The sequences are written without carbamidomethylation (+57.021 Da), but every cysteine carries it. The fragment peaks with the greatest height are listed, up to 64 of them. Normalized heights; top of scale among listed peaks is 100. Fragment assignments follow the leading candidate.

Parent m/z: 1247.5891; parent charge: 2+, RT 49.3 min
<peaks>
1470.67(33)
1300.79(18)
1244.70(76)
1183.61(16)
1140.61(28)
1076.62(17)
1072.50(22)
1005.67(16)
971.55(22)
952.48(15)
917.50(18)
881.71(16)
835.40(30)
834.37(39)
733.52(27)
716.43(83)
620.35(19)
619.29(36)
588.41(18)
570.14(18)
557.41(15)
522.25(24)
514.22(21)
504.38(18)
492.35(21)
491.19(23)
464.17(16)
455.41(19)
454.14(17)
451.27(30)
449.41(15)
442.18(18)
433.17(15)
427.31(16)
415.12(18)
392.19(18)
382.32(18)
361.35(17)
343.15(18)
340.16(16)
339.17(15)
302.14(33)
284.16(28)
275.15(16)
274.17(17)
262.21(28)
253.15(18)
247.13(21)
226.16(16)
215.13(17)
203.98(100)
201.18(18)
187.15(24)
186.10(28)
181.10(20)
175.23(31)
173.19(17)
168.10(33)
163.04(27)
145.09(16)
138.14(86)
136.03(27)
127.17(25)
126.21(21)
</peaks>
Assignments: y1 +R (175.23) | y2 +S (262.21) | y6 (733.52) | y7 +T (834.37) | y8 +H (971.55) | y9 +T (1072.50) | y11 +EV (1300.79) | y20(2+) (1140.61) | b2 +TL (215.13) | b3 +S (302.14) | b4 +I (415.12) | b3-H2O (284.16) | a3 (274.17) | a6 (588.41) | a7 or y6-NH3 (716.43) | imm. Y (136.03)
ID: TLSISNQYGDDEVTHTLQTESR - confident, 99%
Intensity explained: 28%
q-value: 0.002
Organism: Homo sapiens
Measured neutral mass: 2493.164 Da
Stretches of unproven order: T1-L2, S5-D11, E12-V13, L17-E20

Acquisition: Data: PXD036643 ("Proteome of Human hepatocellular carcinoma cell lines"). The sample under study is from Homo sapiens. Recorded for this sample: run type: fraction series; strain: HCCLM3; material: cultured cells; health: hepatocellular carcinoma; medium: DMEM with 10% fetal bovine serum; extract: whole-cell lysate tryptic peptides, high-pH reversed-phase fractionated; fraction: 3. Peptides were produced with trypsin as the protease. Data were collected with HCD fragmentation on Q Exactive HF. Fragment tolerance: 0.5 m/z.